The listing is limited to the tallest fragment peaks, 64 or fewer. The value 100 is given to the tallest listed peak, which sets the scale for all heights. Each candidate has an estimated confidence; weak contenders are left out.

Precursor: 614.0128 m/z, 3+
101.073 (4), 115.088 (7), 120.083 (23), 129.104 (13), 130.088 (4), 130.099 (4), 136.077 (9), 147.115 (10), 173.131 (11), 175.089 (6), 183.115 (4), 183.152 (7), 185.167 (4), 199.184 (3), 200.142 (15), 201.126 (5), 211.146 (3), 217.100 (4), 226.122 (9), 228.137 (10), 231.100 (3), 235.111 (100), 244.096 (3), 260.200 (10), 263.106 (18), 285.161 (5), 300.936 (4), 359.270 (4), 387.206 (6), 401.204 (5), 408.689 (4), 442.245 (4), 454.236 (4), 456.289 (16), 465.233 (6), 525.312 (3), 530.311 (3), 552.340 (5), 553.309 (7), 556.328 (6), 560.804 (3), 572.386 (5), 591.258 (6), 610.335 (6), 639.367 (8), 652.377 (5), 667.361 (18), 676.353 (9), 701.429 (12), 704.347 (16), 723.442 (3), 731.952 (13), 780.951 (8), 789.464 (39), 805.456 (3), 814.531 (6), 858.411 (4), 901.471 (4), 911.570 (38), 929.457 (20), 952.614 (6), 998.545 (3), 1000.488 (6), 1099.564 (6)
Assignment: DFDGRIPQPLENVVLK
Match probability: 0.99
Competing matches: nothing close
PTMs: none
Chemical formula: C83H134N22O25
Calculated monoisotopic mass: 1838.9890 Da
Mass error: +14.9 ppm
Explained intensity: 69%
Cleavages seen: 11 of 15
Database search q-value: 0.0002
Organism: Carnobacterium maltaromaticum
Observed mass: 1839.017 Da
Annotated peaks: imm Q 101.07, imm F 120.08, y1-H2O 129.10, y1-NH3 130.09, y1 147.12, int IP-CO 183.15, int IP 211.15, int PQ 226.12, a2 235.11, int EN 244.10, y2 260.20, b2 263.11, y3 359.27, b7^2+ 401.20, int DGRI 442.25, int PLEN 454.24, y8^2+ 456.29, b8^2+ 465.23, int PLENV 553.31, y5 572.39, b5 591.26, int PLENVV 652.38, a6 676.35, y6 701.43, b6 704.35, y13-NH3^2+ 723.44, y13^2+ 731.95, y14-NH3^2+ 780.95, y14^2+ 789.46, a8 901.47, y8 911.57, b8 929.46

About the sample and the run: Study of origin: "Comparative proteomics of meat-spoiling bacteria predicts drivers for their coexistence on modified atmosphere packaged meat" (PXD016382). Recorded for this sample: material: bacterial cells; medium: meat simulation medium; time: exponential growth phase. Digestion of the proteins employed trypsin. The spectra come from Q Exactive HF-X, and fragmentation was by HCD.